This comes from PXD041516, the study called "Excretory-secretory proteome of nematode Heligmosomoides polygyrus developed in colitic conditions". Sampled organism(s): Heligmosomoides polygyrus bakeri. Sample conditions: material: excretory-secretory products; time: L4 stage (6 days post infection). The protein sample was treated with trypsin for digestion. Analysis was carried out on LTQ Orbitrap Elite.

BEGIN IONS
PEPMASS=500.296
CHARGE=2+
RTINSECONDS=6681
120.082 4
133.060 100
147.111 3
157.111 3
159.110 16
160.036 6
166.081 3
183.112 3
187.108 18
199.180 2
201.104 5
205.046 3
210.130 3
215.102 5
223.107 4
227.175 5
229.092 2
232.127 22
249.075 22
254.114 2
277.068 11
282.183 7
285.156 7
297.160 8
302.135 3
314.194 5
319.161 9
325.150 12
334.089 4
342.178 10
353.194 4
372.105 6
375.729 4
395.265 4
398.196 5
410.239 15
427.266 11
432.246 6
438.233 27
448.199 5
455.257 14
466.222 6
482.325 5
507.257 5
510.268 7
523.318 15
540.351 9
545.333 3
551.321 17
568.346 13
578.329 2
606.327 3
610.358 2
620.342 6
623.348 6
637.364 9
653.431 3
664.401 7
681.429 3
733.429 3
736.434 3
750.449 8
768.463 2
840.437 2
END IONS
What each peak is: 133.06 y1 | 232.13 y2 | 319.16 y3 | 432.25 y4 | 545.33 y5 | 285.16 b3 | 342.18 b4 | 455.26 b5 | 568.35 b6 | 681.43 b7 | 768.46 b8 | 215.10 y2-NH3 | 302.14 y3-NH3 | 325.15 b4-NH3 | 438.23 b5-NH3 | 551.32 b6-NH3 | 664.40 b7-NH3 | 750.45 b8-H2O | 427.27 a5 | 540.35 a6 | 653.43 a7 | 187.11 int(SV) | 199.18 int(LL-CO) | 227.18 int(LL) | 229.09 int(GNG)
Candidates, best first:
  LGNGLLLSVN	0.99
PTMs: none | Elemental formula: C44H78N12O14 | Backbone bonds with an ion: 7 of 9 | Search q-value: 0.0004 | Organism: Heligmosomoides polygyrus | Cleavage: one end was not made by the enzyme